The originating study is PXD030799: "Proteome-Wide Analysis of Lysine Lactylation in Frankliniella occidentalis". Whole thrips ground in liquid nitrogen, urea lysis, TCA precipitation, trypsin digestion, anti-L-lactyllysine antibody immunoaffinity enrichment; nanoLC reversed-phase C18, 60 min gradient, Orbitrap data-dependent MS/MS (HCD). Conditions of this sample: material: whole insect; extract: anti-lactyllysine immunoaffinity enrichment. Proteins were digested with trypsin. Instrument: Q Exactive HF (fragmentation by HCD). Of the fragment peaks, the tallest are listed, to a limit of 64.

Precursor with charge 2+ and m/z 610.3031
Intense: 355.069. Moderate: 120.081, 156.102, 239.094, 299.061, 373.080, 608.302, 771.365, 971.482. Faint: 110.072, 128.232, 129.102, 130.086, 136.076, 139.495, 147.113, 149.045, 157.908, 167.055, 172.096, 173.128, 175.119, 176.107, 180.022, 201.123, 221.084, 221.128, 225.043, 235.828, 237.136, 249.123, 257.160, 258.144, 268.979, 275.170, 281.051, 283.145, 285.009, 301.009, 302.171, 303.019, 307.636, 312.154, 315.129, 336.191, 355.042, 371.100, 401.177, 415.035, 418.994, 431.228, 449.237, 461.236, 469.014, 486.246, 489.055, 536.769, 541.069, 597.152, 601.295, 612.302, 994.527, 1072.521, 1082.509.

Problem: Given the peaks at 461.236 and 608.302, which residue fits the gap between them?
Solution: The observed gap, 147.066, agrees with the residue mass of phenylalanine (F), 147.068.

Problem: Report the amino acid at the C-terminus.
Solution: K, that is, lysine.

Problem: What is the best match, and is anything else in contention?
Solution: FTK[Lactyl]YFGEQK
Est. probability: 90%

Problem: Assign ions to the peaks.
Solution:
147.113: y1
275.170: y2
461.236: y4
608.302: y5
771.365: y6
971.482: y7
486.246: y7 2+
1072.521: y8
536.769: y8 2+
249.123: b2
449.237: b3
612.302: b4
129.102: y1-H2O
130.086: y1-NH3
257.160: y2-H2O
258.144: y2-NH3
431.228: b3-H2O
221.128: a2
601.295: prec-H2O 2+
315.129: int GEQ
120.081: F immonium
136.076: Y immonium

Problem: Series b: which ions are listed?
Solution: b2, b3 and b4.

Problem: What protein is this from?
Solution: Cytochrome P450 4g15 (LOC113216048, A0A6J1TL31, Frankliniella occidentalis), residues 236 to 244.

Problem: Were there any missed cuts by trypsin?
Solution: Missed cleavages: none.